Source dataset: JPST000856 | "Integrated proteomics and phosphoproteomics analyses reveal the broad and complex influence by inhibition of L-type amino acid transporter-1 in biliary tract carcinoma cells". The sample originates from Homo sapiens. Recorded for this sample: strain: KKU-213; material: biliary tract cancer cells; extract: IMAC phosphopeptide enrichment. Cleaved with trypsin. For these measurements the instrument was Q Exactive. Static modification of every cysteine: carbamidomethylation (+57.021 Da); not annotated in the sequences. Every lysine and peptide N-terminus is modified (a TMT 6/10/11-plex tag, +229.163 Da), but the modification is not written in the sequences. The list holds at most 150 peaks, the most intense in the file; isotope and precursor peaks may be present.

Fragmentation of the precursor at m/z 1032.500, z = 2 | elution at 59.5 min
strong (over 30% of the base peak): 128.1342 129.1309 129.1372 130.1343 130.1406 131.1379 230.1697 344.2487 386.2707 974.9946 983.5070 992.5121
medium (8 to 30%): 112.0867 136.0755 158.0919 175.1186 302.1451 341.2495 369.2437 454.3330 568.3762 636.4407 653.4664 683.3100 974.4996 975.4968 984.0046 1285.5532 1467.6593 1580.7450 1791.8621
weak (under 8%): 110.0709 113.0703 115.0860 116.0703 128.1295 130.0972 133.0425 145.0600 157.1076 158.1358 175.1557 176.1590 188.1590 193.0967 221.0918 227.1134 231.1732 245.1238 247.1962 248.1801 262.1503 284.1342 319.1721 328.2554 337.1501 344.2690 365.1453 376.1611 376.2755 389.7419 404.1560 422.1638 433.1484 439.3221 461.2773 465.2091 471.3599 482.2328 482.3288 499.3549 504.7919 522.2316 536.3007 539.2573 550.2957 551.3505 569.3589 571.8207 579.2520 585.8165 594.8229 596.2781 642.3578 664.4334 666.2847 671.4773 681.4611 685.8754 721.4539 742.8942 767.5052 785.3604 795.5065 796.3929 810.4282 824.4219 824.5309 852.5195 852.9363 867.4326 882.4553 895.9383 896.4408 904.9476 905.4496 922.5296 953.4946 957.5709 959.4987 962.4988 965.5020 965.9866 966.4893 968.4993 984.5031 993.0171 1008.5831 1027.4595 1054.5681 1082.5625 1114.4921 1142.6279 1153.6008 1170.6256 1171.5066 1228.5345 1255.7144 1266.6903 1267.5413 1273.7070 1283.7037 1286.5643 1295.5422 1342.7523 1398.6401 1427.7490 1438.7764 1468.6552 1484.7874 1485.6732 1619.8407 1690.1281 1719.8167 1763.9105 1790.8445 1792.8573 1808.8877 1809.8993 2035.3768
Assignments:
  112.0867 Imm-R-17
  128.1295 reporter
  128.1342 reporter
  129.1309 reporter
  129.1372 reporter
  130.1343 reporter
  130.1406 reporter
  131.1379 reporter
  133.0425 Imm-C(cam)
  136.0755 Imm-Y
  145.0600 int GS
  157.1076 y(1)-18
  158.0919 y(1)-17
  175.1186 y(1)
  193.0967 int GY-28
  221.0918 int GY
  230.1697 cleaved tag
  231.1732 cleaved tag isotope
  245.1238 y(2)-17
  262.1503 y(2)
  302.1451 y(3)-17
  319.1721 y(3)
  365.1453 int SGGY
  386.2707 b(1)
  465.2091 y(4)-17
  471.3599 a(2)
  482.2328 y(4)
  482.3288 b(2)-17
  499.3549 b(2)
  522.2316 y(5)-17
  539.2573 y(5)
  550.2957 b(9)-98(2+)
  568.3762 b(3)-98
  579.2520 y(6)-17
  585.8165 b(10)-98(2+)
  596.2781 y(6)
  642.3578 b(11)-98(2+)
  666.2847 y(7)-17
  681.4611 b(4)-98
  683.3100 y(7)
  685.8754 b(12)-98(2+)
  742.8942 b(14)-98(2+)
  795.5065 b(6)-98
  796.3929 y(8)
  824.4219 b(15)-98(2+)
  852.5195 b(7)-98
  852.9363 b(16)-98(2+)
  867.4326 y(9)
  983.5070 precursor-98(2+)
  984.0046 precursor-98(2+) isotope
  984.5031 precursor-98(2+) 2nd isotope
  1027.4595 y(10)
  1114.4921 y(11)
  1170.6256 b(10)-98
  1171.5066 y(12)
  1228.5345 y(13)
  1267.5413 y(14)-18
  1283.7037 b(11)-98
  1285.5532 y(14)
  1286.5643 y(14) isotope
  1398.6401 y(15)
  1427.7490 b(13)-98
  1467.6593 y(16)-98
  1468.6552 y(16)-98 isotope
  1484.7874 b(14)-98
  1580.7450 y(17)-98
Proposed sequence: RIS[Phospho]IGGGSCAISGGYGSR - firm
Mods: phosphorylation on S3
Chemical formula: C79[13C]4H140N26[15N]O30PS
Theoretical neutral mass: 2062.9822 Da
Intensity explained: 63%
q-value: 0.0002
Observed mass: 2062.985 Da
Stretches of unproven order: none